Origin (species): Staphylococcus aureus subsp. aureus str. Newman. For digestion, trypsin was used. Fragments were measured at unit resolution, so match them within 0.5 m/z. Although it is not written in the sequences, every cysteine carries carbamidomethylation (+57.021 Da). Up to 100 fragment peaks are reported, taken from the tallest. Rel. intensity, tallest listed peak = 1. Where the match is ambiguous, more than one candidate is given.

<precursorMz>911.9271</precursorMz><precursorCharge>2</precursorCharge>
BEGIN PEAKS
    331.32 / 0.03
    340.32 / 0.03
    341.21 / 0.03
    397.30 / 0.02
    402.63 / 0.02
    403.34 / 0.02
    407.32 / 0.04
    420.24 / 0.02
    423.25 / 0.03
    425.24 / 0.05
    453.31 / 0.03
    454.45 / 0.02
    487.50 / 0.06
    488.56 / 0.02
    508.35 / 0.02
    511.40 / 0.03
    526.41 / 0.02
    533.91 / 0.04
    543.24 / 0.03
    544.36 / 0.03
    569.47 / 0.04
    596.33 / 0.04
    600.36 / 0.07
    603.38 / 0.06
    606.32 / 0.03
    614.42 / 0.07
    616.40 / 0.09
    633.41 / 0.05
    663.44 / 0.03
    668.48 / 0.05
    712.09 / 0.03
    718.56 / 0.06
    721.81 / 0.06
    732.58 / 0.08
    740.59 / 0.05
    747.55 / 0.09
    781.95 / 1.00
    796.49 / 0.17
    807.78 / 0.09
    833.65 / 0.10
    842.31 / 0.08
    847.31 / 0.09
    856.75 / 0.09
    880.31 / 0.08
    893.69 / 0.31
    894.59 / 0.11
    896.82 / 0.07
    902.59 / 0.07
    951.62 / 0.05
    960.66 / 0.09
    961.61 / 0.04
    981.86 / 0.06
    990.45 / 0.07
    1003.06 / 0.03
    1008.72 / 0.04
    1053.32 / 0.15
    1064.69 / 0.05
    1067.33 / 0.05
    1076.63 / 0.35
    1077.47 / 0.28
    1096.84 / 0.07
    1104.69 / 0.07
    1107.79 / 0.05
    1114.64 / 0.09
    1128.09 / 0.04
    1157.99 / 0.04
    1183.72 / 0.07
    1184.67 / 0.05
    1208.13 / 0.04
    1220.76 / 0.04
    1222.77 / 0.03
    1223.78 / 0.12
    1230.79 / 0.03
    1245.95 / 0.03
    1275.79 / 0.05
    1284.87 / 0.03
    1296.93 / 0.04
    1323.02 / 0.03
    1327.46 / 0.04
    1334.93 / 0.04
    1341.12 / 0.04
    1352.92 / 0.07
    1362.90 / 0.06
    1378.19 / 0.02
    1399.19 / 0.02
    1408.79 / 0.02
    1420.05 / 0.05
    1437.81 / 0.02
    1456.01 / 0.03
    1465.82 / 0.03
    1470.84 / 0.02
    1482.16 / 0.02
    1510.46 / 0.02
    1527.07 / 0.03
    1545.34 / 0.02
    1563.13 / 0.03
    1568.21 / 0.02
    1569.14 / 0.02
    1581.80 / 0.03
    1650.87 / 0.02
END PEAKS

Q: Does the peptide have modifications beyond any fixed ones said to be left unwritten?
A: Yes, as follows: a heavy SILAC label on K16.

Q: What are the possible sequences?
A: MEPIEFGGDMIDFVSK(+8) [0.99]

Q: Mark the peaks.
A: 603.38 (y_5), 1076.63 (y_10), 1223.78 (y_11), 1465.82 (y_13), 781.95 (y_14^2+), 600.36 (b_5), 747.55 (b_6), 1220.76 (b_11), 1581.80 (b_14), 340.32 (b_3-18), 453.31 (b_4-18), 1650.87 (b_15-18), 833.65 (a_8), 1077.47 (y_10 isotope)

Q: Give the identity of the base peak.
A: m/z: 781.95 | Ion: y_14^2+ | Description: the last 14 residues (PIEFGGDMIDFVSK), charge 2+

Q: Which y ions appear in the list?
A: y5, y10, y11, y13 and y14.

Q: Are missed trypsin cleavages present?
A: Missed cleavages: none.

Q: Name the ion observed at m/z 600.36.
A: m/z: 600.36 | Ion: b_5 | Description: the first 5 residues (MEPIE), charge 1+